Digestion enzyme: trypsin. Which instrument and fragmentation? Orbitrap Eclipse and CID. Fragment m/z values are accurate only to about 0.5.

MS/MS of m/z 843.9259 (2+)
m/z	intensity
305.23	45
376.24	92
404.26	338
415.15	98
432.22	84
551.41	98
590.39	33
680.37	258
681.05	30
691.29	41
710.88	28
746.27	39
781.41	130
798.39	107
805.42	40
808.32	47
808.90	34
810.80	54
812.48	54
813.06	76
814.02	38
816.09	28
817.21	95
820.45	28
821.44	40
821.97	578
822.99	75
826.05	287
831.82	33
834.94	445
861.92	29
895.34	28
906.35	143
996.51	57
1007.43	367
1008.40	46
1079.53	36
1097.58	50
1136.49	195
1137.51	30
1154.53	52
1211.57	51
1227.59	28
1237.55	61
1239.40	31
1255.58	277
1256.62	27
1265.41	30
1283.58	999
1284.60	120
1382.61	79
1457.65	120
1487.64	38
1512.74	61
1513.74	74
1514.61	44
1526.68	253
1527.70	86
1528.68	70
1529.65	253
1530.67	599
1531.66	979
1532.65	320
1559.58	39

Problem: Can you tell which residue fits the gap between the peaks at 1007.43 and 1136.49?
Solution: Delta = 129.06; match: glutamate (E) (residue mass 129.04).

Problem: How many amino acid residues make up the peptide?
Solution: The peptide has 13 residues.

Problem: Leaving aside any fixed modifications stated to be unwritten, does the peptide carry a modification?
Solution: Yes: a TMTpro tag on the N-terminus and carbamidomethylation on C12.

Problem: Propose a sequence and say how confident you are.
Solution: (+304.21)-VFETGGTTGTPC(+57.02)R (99%)

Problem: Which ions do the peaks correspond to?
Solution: y3 +PC(+57.02)R = 432.22, y5 +GT = 590.39, y6 +T = 691.29, y9 +GGT = 906.35, y10 +T = 1007.43, y11 +E = 1136.49, y12 +F = 1283.58, b1 +(+304.21)-V = 404.26, b2 +F = 551.41, b3 +E = 680.37, b4 +T = 781.41, b6 +GG = 895.34, b7 +T = 996.51, b8 +T = 1097.58, b9 +G = 1154.53, b10 +T = 1255.58, b12 +PC(+57.02) = 1512.74, y3-NH3 = 415.15, b5-H2O = 820.45, b5-NH3 = 821.44, b8-H2O = 1079.53, b10-H2O = 1237.55, a1 = 376.24, a10 = 1227.59, precursor-H2O^2 = 834.94, y10 13C = 1008.40, y11 13C = 1137.51, b10 13C = 1256.62, y12 13C = 1284.60

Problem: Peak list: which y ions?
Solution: y3, y5, y6, y9, y10, y11 and y12.

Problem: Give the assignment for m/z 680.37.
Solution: You are looking at b3 at m/z 680.37, which corresponds to the first 3 residues (VFE), charge 1+.

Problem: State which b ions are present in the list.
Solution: b1, b2, b3, b4, b6, b7, b8, b9, b10 and b12.

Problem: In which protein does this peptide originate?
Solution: EhpF (KY5_6965c, A0A291QKJ4), residues 96 to 108.